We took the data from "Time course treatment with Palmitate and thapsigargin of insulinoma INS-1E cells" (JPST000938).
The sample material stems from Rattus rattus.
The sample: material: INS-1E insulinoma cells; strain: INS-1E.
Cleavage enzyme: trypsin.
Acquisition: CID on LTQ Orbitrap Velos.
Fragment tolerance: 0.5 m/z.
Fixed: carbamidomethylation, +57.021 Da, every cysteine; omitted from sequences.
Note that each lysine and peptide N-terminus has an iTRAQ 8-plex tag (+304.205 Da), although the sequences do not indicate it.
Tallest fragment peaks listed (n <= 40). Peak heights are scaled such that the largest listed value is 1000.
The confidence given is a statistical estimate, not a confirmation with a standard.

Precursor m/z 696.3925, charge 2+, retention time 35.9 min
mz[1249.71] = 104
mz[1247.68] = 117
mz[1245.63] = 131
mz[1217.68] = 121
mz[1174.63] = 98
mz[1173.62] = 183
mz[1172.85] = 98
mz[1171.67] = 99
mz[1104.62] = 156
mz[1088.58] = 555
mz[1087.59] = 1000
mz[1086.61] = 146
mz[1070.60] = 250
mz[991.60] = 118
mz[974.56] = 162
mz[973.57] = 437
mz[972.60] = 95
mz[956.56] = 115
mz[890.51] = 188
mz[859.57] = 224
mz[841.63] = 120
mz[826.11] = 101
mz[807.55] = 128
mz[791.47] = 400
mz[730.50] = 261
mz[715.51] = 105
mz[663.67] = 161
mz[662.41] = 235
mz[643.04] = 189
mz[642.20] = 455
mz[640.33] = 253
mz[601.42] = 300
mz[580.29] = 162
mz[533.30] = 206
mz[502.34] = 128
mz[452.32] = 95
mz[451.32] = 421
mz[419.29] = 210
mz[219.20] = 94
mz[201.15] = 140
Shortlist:
#1 NNEEVTLIR (prob. 0.99)
Modifications: only the fixed ones
Precursor error: -1.3 ppm
Matched intensity: 56%
Backbone bonds with an ion: 8 of 8
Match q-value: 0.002
Protein: E3 ubiquitin-protein ligase HERC2 (Herc2, A0A0G2JUC9)
Residues: 1204-1212
Order not fixed by the main ion series: none
Annotated peaks:
  419.29 b1
  502.34 y4
  533.30 b2
  601.42 y5
  662.41 b3
  730.50 y6
  791.47 b4
  859.57 y7
  890.51 b5
  956.56 y8-NH3
  973.57 y8
  991.60 b6
  1086.61 b7-H2O
  1087.59 b7-NH3
  1088.58 b7-NH3 isotope
  1104.62 b7
  1217.68 b8